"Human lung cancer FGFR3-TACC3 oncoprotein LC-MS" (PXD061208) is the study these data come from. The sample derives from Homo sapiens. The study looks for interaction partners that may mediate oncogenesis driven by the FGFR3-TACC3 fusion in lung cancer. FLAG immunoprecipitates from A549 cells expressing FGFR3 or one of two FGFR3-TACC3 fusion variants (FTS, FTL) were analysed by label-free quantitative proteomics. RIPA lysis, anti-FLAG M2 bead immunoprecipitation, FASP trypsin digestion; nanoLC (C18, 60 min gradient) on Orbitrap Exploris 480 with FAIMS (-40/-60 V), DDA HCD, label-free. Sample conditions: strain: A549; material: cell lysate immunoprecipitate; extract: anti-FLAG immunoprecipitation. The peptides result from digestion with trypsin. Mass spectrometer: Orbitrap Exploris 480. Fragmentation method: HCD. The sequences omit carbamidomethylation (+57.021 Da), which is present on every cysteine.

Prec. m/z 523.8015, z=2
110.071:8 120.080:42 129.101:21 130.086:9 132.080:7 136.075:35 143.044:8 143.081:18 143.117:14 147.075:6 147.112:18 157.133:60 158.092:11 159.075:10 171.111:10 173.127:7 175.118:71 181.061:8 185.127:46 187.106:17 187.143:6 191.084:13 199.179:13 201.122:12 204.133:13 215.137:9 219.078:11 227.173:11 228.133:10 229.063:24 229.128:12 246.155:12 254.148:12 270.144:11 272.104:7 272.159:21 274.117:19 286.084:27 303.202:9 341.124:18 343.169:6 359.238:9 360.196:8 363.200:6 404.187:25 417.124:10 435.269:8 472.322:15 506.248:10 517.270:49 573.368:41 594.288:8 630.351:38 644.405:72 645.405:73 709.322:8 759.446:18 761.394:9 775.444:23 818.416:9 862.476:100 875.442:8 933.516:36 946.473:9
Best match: LASMATLLAR
Estimated probability: 0.99
Modified residues: none
Elemental formula: C45H83N13O13S
Calculated mass: 1045.5954 Da
Mass error: -6.6 ppm
Matched intensity: 47%
Cleavages seen: 9 of 9
Source protein: 28S rRNA (cytosine-C(5))-methyltransferase (NSUN5, Q96P11)
Protein positions: 264-273
Protein's organism: Homo sapiens
Neutral mass: 1045.588 Da
Residues the ladder does not order: none
Marked peaks: a2 at 157.133, y1-17 at 158.092, internal-AS at 159.075, y1 at 175.118, b2 at 185.127, internal-TL-28 at 187.143, internal-SM-28 at 191.084, internal-LL-28 at 199.179, internal-TL at 215.137, internal-SM at 219.078, internal-LL at 227.173, y2-17 at 229.128, y2 at 246.155, b3-18 at 254.148, b3 at 272.159, y3 at 359.238, y4 at 472.322, y5 at 573.368, y6 at 644.405, y7 at 775.444, y8 at 862.476, y9 at 933.516